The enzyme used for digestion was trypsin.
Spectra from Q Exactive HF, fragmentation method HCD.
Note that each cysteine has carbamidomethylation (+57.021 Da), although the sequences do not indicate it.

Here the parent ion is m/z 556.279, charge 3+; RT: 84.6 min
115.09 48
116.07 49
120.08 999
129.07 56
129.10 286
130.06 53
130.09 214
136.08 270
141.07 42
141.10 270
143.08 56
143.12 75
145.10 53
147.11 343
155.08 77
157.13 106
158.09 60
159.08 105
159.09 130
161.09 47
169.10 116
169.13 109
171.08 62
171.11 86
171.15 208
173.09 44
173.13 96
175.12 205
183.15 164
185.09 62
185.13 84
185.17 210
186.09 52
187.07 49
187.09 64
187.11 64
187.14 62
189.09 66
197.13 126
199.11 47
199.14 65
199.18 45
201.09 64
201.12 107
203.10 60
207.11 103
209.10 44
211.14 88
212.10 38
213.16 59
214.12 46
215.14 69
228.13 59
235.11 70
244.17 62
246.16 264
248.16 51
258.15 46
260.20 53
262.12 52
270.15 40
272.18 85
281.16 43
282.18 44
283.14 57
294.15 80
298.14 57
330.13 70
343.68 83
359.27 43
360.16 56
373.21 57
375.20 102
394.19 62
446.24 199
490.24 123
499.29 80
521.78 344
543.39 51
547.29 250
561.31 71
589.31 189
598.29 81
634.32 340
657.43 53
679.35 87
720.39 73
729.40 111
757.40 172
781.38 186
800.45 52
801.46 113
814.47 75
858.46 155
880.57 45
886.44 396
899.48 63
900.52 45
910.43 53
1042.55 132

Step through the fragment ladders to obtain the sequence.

With a charge of 3+, the precursor at m/z 556.279 amounts to 1665.815 Da as a neutral molecule.

y series, read from the C-terminus, starting from water plus a proton (19.018):
y1 175.12: +156.10 = R
y2 246.16: +71.04 = A
y3 375.20: +129.04 = E
y4 446.24: +71.04 = A
y5 547.29: +101.05 = T
y6 634.32: +87.03 = S
y7 781.38: +147.06 = F
y8 910.43: +129.05 = E
Intact peptide (MH+) less the final y ion: 756.39 = unidentified residues

b series, N-terminal end first, starting from the mass of a proton (1.007):
b ion 490.24: +489.23 = unidentified residues
b ion 589.31: +99.07 = V
b ion 757.40: +168.09 = possibly A + P
b ion 886.44: +129.04 = E

These steps get as far as [489.23]V[168.09]EFSTAEAR, leaving the gaps open.

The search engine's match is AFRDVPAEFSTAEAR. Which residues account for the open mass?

AFRD accounts for the 489.23 gap (calc. 489.234).
PA accounts for the 168.09 gap (calc. 168.090).
Total: 1665.811 Da calculated, 1665.815 Da from the precursor.

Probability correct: 99%
Annotation: F immonium (120.08), y(1)-NH3 (158.09), y(1) (175.12), y(2) (246.16), PAE internal (298.14), b(6)^2 (343.68), y(3) (375.20), y(4) (446.24), b(4) (490.24), y(5) (547.29), b(5) (589.31), y(6) (634.32), a(7) (729.40), b(7) (757.40), y(7) (781.38), b(8) (886.44), y(8) (910.43)